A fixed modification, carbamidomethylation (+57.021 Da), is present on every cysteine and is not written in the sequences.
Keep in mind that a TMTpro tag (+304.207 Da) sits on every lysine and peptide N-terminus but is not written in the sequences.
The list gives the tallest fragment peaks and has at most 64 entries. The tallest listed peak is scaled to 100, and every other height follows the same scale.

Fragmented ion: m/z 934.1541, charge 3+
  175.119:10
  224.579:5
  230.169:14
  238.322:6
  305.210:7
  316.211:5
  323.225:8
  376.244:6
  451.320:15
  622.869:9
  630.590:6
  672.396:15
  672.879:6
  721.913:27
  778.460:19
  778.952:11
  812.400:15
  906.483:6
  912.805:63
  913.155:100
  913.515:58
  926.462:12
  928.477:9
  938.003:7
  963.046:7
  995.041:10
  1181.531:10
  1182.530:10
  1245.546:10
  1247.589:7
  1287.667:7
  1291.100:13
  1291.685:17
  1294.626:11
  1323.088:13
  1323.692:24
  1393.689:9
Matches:
- AGYTDKVVIGM[+15.9949]DVAASEFFR (90%)
Molecular formula: C114[13C]14H200N26[15N]4O37S | Monoisotopic mass: 2799.4762 Da | Mass error: -12.8 ppm | Explained intensity: 28% | Backbone bonds with an ion: 8 of 19 | Source protein: Alpha-enolase (ENO1, P06733) | Protein positions: 234-253 | Neutral mass: 2799.440 Da | Stretches of unproven order: G2-D5, G10-D12, V13-F19
Explained peaks:
  175.119:10 (y1)
  224.579:5 (?)
  230.169:14 (?)
  238.322:6 (?)
  305.210:7 (whole tag)
  316.211:5 (?)
  323.225:8 (?)
  376.244:6 (b1)
  451.320:15 (?)
  622.869:9 (b6++)
  630.590:6 (?)
  672.396:15 (b7++)
  672.879:6 (?)
  721.913:27 (b8++)
  778.460:19 (b9++)
  778.952:11 (?)
  812.400:15 (b5)
  906.483:6 (?)
  912.805:63 (?)
  913.155:100 (?)
  913.515:58 (?)
  926.462:12 (y8)
  928.477:9 (parent-NH3+++)
  938.003:7 (b12++)
  963.046:7 (?)
  995.041:10 (y15++)
  1181.531:10 (?)
  1182.530:10 (?)
  1245.546:10 (y11)
  1247.589:7 (?)
  1287.667:7 (?)
  1291.100:13 (?)
  1291.685:17 (?)
  1294.626:11 (y12-CH4SO)
  1323.088:13 (?)
  1323.692:24 (?)
  1393.689:9 (?)

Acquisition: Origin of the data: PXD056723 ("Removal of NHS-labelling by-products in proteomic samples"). Species in the dataset: Homo sapiens and Bos taurus. Conditions of this sample: strain: Expi293; material: cell line tryptic peptides; treatment: Tris quench. Digestion of the proteins employed trypsin. Instrument: Orbitrap Ascend; fragmentation: HCD.